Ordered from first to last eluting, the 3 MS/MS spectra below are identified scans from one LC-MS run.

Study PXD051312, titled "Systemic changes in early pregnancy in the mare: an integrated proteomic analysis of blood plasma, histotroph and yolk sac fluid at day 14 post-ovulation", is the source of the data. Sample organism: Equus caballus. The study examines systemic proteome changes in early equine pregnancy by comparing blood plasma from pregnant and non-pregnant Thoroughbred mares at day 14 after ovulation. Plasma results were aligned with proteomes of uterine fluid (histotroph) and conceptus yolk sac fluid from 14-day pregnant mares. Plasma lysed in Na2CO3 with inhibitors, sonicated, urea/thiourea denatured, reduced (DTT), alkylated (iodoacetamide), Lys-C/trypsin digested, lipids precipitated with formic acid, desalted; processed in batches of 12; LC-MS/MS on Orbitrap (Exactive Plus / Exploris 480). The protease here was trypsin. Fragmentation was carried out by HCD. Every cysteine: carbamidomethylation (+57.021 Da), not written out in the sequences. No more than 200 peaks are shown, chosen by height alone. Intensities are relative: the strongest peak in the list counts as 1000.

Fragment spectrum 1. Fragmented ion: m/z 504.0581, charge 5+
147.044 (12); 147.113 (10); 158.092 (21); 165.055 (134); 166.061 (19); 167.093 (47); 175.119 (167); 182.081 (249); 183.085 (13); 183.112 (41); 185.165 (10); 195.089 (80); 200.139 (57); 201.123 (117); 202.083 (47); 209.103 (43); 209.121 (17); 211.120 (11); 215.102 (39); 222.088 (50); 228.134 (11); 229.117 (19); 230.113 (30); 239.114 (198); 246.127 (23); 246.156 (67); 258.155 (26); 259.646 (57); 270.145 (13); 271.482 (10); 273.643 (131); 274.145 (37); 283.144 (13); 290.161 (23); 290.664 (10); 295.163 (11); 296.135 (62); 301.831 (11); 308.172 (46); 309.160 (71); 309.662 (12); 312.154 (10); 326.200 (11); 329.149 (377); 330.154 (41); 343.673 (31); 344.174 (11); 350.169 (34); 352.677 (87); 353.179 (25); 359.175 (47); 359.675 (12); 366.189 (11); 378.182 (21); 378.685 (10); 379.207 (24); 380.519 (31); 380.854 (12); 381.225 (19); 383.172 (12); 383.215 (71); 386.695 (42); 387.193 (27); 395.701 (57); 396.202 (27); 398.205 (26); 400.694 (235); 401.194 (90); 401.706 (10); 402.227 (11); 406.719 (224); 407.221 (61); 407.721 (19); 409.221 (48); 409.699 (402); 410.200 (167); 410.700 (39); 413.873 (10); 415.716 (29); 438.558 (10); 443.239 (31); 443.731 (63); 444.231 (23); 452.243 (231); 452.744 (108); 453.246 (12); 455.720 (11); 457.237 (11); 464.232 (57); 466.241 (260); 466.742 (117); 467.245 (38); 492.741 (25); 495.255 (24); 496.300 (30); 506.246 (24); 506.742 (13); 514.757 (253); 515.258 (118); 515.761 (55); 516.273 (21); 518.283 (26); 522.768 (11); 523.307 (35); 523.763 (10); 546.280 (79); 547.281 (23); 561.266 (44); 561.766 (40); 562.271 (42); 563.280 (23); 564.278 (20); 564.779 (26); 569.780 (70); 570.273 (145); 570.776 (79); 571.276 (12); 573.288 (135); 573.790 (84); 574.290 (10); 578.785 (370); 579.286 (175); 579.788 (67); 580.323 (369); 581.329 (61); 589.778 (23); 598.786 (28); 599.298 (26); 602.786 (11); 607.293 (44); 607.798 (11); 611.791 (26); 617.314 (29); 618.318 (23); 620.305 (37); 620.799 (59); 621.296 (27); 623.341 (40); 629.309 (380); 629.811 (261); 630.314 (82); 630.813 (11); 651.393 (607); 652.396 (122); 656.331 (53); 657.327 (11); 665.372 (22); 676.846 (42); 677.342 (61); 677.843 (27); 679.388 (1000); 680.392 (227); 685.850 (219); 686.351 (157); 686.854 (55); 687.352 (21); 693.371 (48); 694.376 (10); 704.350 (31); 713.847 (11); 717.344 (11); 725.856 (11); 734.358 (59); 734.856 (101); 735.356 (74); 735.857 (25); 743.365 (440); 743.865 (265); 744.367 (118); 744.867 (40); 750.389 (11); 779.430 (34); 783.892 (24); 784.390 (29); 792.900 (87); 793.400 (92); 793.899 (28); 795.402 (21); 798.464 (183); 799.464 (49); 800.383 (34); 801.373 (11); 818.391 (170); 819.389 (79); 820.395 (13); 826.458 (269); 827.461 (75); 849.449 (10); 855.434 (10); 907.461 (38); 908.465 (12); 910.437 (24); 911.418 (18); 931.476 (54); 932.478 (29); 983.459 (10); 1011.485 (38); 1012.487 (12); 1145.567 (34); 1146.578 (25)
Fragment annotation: 158.092: y1-NH3, 167.093: internal HG-CO, 175.119: y1, 195.089: internal HG, 200.139: internal NI-CO, 201.123: internal DL-CO, 202.083: internal SN, 209.103: internal HA, 211.120: a2, 215.102: internal VD, 228.134: internal NI, 229.117: internal DL, 230.113: internal TQ, 239.114: b2, 246.156: y2, 271.482: y6^3, 273.643: b5^2, 274.145: b5^2 M+1, 296.135: b3, 308.172: internal HGI, 309.160: b6^2, 309.662: b6^2 M+1, 343.673: b7-H2O^2, 344.174: b7-H2O^2 M+1, 352.677: b7^2, 353.179: b7^2 M+1, 366.189: y3-NH3, 379.207: internal GIHA, 381.225: a4, 383.215: y3, 398.205: y6-NH3^2, 400.694: b8-H2O^2, 401.194: b8-H2O^2 M+1, 406.719: y6^2, 407.221: y6^2 M+1, 407.721: y6^2 M+2, 409.221: b4, 409.699: b8^2, 410.200: b8^2 M+1, 410.700: b8^2 M+2, 455.720: y7-NH3^2, 457.237: b9-H2O^2, 464.232: y7^2, 466.241: b9^2, 466.742: b9^2 M+1, 467.245: b9^2 M+2, 496.300: y4, 506.246: y8-NH3^2, 514.757: y8^2, 515.258: y8^2 M+1, 515.761: y8^2 M+2, 518.283: a5, 546.280: b5, 547.281: b5 M+1, 564.779: b11-NH3^2, 569.780: y9-H2O^2, 570.273: y9-NH3^2, 570.776: y9-NH3^2 M+1, 571.276: y9-NH3^2 M+2, 573.288: b11^2, 573.790: b11^2 M+1, 574.290: b11^2 M+2, 578.785: y9^2, 579.286: y9^2 M+1, 579.788: y9^2 M+2, 617.314: b6, 618.318: b6 M+1, 620.305: y10-H2O^2, 620.799: y10-NH3^2, 621.296: y10-NH3^2 M+1, 629.309: y10^2, 629.811: y10^2 M+1, 630.314: y10^2 M+2, 630.813: y10^2 M+3, 656.331: y5, 676.846: y11-H2O^2, 677.342: y11-NH3^2, 677.843: y11-NH3^2 M+1, 685.850: y11^2, 686.351: y11^2 M+1, 686.854: y11^2 M+2, 687.352: y11^2 M+3, 704.350: b7, 734.358: y12-H2O^2, 734.856: y12-NH3^2, 735.356: y12-NH3^2 M+1, 735.857: y12-NH3^2 M+2, 743.365: y12^2, 743.865: y12^2 M+1, 744.367: y12^2 M+2, 744.867: y12^2 M+3, 783.892: y13-H2O^2, 784.390: y13-NH3^2, 792.900: y13^2, 793.400: y13^2 M+1, 793.899: y13^2 M+2, 795.402: y6-NH3, 800.383: b8-H2O, 818.391: b8, 819.389: b8 M+1, 820.395: b8 M+2, 849.449: y14^2, 910.437: y7-NH3, 931.476: b9, 932.478: b9 M+1, 1011.485: y8-NH3, 1012.487: y8-NH3 M+1, 1145.567: b11, 1146.578: b11 M+1
Suggested sequence: THGIHASNIVDLTQTDRCLHAR selected as M+1
Assignment confidence: high, 99%
Also possible: nothing close
PTMs: only the fixed ones
Order not shown by the fragments: T1-H2

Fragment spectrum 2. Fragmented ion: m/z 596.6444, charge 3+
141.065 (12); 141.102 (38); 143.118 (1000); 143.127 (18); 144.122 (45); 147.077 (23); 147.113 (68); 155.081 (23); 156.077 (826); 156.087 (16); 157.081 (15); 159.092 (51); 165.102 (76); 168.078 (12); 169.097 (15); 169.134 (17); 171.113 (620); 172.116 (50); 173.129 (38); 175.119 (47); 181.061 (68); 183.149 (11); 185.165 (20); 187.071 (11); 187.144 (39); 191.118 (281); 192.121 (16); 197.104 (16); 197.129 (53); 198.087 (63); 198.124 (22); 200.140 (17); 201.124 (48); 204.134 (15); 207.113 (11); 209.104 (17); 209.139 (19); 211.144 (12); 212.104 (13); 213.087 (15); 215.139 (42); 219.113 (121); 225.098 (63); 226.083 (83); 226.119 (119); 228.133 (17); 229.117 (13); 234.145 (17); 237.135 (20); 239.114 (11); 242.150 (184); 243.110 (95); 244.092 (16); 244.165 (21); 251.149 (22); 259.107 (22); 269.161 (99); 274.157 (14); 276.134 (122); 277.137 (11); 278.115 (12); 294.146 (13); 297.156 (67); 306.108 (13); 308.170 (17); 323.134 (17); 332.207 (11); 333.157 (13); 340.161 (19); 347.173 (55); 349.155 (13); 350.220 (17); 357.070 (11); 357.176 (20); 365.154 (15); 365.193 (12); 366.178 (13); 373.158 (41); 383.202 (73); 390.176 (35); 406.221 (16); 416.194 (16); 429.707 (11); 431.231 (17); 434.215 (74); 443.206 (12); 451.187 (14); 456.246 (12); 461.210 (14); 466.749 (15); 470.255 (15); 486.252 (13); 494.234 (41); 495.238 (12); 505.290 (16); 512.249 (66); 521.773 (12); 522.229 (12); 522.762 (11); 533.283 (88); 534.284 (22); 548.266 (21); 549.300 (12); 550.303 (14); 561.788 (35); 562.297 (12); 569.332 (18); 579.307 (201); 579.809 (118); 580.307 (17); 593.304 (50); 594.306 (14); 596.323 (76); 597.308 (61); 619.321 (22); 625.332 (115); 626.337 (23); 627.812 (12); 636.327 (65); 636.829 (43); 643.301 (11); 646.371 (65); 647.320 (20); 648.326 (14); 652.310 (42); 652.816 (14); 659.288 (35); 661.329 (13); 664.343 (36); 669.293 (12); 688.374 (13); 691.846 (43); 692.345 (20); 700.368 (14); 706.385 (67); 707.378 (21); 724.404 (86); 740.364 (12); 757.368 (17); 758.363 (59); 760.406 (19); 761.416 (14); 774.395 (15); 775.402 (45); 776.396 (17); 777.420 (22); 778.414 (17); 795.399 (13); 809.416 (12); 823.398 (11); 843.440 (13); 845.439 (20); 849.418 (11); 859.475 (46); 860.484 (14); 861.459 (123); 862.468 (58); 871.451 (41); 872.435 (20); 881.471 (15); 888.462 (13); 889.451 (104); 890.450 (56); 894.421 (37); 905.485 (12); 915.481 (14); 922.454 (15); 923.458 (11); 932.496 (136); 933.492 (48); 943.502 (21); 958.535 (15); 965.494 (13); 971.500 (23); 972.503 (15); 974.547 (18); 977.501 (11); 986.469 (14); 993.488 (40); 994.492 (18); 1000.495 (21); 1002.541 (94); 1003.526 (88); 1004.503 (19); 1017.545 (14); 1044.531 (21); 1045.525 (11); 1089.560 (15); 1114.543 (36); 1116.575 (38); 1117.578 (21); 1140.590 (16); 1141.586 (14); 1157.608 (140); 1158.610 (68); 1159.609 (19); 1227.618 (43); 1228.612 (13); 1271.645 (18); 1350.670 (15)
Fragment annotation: 143.118: a2, 144.122: a2 M+1, 156.077: y1, 157.081: y1 M+1, 171.113: b2, 172.116: b2 M+1, 191.118: internal AF-CO, 192.121: internal AF-CO M+1, 198.124: internal PQ-CO, 200.140: internal NL-CO, 209.104: internal AH, 209.139: internal HV-CO, 212.104: internal NP, 219.113: internal AF, 226.083: internal EN-H2O, 226.119: internal PQ, 228.133: internal NL, 237.135: internal HV, 242.150: b3, 243.110: internal QN, 244.092: internal EN, 251.149: y2-H2O, 269.161: y2, 276.134: internal FQ, 277.137: internal FQ M+1, 297.156: internal PQA, 308.170: internal AHV, 340.161: internal QNP, 347.173: internal AFQ, 350.220: internal HVI, 357.176: internal IEN, 365.193: y3-H2O, 366.178: y3-NH3, 383.202: y3, 390.176: internal FQN, 431.231: y7^2, 434.215: internal PQAH, 456.246: internal VIEN, 466.749: y8^2, 494.234: y4-H2O, 495.238: y4-H2O M+1, 512.249: y4, 521.773: y9-H2O^2, 533.283: internal PQAHV, 534.284: internal PQAHV M+1, 579.307: y10^2, 579.809: y10^2 M+1, 580.307: y10^2 M+2, 625.332: y5, 626.337: y5 M+1, 627.812: y11-NH3^2, 636.327: y11^2, 636.829: y11^2 M+1, 646.371: internal PQAHVI, 691.846: y12-NH3^2, 692.345: y12-NH3^2 M+1, 706.385: y6-H2O, 707.378: y6-NH3, 724.404: y6, 809.416: y14^2, 843.440: y7-H2O, 861.459: y7, 862.468: y7 M+1, 932.496: y8, 933.492: y8 M+1, 1140.590: y10-NH3, 1141.586: y10-NH3 M+1, 1157.608: y10, 1158.610: y10 M+1, 1159.609: y10 M+2, 1271.645: y11
Suggested sequence: AVAFQNPQAHVIENLH
Assignment confidence: high, 99%
Also possible: nothing close
PTMs: none
Precursor mass error: -0.1 ppm
Order not shown by the fragments: A1-V2, F4-Q5, P7-Q8

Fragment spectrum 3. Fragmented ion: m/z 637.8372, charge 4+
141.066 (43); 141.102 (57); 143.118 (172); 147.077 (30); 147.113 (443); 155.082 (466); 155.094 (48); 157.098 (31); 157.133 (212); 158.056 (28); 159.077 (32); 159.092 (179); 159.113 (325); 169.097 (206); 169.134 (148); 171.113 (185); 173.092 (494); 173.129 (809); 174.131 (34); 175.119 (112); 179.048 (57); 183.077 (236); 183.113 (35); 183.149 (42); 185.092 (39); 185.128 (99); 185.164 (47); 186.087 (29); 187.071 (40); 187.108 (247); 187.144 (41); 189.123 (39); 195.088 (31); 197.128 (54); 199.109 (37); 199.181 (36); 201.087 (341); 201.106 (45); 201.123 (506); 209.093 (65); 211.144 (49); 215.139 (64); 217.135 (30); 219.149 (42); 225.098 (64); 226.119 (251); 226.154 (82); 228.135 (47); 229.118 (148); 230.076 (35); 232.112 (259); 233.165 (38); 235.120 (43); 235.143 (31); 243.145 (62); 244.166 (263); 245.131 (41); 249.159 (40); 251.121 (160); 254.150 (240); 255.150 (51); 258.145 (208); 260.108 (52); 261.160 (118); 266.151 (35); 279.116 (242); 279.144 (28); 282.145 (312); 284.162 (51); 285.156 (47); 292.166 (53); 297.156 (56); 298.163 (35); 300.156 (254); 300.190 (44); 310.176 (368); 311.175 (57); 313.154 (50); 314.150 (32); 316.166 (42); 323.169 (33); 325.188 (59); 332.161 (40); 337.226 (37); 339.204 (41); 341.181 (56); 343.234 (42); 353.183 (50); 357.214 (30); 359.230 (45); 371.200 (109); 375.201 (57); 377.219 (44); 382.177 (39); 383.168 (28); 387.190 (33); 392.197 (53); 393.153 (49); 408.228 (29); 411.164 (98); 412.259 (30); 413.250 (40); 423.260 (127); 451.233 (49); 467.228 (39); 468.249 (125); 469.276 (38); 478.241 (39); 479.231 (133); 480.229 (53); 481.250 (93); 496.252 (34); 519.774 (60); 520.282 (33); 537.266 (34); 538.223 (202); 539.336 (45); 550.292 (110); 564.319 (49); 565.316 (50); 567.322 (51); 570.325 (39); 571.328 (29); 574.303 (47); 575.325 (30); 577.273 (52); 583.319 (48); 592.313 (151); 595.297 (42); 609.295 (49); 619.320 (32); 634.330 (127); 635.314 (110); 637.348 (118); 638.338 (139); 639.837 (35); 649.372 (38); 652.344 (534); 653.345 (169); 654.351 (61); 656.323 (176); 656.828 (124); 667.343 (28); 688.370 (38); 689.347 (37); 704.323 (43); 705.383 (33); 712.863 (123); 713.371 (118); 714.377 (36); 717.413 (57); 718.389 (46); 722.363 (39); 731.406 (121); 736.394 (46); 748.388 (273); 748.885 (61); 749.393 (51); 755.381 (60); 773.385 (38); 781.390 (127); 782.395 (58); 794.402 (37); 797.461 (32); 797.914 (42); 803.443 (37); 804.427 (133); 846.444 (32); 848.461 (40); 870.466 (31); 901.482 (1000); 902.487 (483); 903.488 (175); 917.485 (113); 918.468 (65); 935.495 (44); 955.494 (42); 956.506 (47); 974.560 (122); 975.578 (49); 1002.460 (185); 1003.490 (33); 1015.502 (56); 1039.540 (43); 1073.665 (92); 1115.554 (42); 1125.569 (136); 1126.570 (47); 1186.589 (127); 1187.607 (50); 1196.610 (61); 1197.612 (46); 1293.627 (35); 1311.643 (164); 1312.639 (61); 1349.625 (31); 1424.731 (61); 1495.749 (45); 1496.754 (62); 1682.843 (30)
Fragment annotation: 147.077: y2-NH3^2, 147.113: y1, 173.092: a2, 183.077: b2-H2O, 201.087: b2, 254.150: internal GPV, 258.145: internal SVA, 266.151: internal PVS-H2O, 282.145: b3-H2O, 284.162: internal PVS, 285.156: internal VAN, 292.166: y2-H2O, 298.163: b6-H2O^2, 300.156: b3, 310.176: y2, 314.150: internal PSF-H2O, 332.161: internal PSF, 341.181: internal GPVS, 353.183: b4-H2O, 357.214: internal VSVA, 375.201: b8-H2O^2, 382.177: internal SFF, 387.190: internal IDAS, 408.228: internal FFL, 411.164: internal DASH, 413.250: internal VANK, 423.260: y3, 467.228: b5-H2O, 468.249: b10-H2O^2, 479.231: internal PSFF, 519.774: y8^2, 570.325: y4, 571.328: y4 M+1, 592.313: internal PSFFL, 652.344: b7-H2O, 653.345: b7-H2O M+1, 654.351: b7-H2O M+2, 656.323: y11^2, 656.828: y11^2 M+1, 688.370: y19^3, 712.863: y12^2, 713.371: y12^2 M+1, 748.388: y13^2, 748.885: y13^2 M+1, 749.393: y13^2 M+2, 755.381: internal PSFFLY, 797.914: y14^2, 804.427: y6, 848.461: b9-H2O, 901.482: y7, 902.487: y7 M+1, 903.488: y7 M+2, 935.495: b10-H2O, 1125.569: y9, 1126.570: y9 M+1, 1196.610: y10, 1197.612: y10 M+1, 1293.627: y11-H2O, 1311.643: y11, 1312.639: y11 M+1, 1424.731: y12, 1495.749: y13, 1496.754: y13 M+1
Suggested sequence: EAVANKGPVSVAIDASHPSFFLYK selected as M+1
Assignment confidence: high, 99%
Also possible: nothing close
PTMs: none
Order not shown by the fragments: E1-A2, A4-N5, K6-S10, S19-F20